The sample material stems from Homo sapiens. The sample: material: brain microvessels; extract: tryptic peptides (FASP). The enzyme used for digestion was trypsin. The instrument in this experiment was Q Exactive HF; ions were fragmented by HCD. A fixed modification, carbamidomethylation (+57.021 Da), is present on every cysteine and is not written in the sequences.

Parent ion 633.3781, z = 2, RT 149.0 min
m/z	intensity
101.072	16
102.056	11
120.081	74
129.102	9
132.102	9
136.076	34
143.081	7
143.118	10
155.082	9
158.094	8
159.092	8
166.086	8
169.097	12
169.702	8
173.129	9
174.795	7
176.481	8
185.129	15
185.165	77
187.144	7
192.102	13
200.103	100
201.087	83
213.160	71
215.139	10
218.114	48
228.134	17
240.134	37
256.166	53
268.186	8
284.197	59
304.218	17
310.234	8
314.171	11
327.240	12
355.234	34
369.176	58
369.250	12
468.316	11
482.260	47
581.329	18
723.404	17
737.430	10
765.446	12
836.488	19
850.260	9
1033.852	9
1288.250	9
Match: VLAALPAAELVQA
Confidence: 0.99
Modifications: none
Molecular formula: C58H100N14O17
Share of listed intensity explained: 67%
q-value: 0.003
Source protein: F-box only protein 2 (FBXO2, Q9UK22)
Neutral mass: 1264.742 Da
Cleavage: one end was not made by the enzyme
Peak labels: 200.103 -> y2-H2O; 201.087 -> y2-NH3; 185.165 -> a2; 213.160 -> b2; 284.197 -> b3; 369.176 -> int PAAE; 256.166 -> int LAA; 218.114 -> y2; 482.260 -> int PAAEL; 240.134 -> int PAA; 355.234 -> b4; 836.488 -> b9; 581.329 -> int PAAELV; 101.072 -> imm Q; 369.250 -> int LAAL; 327.240 -> a4; 102.056 -> imm E; 314.171 -> int AEL; 468.316 -> b5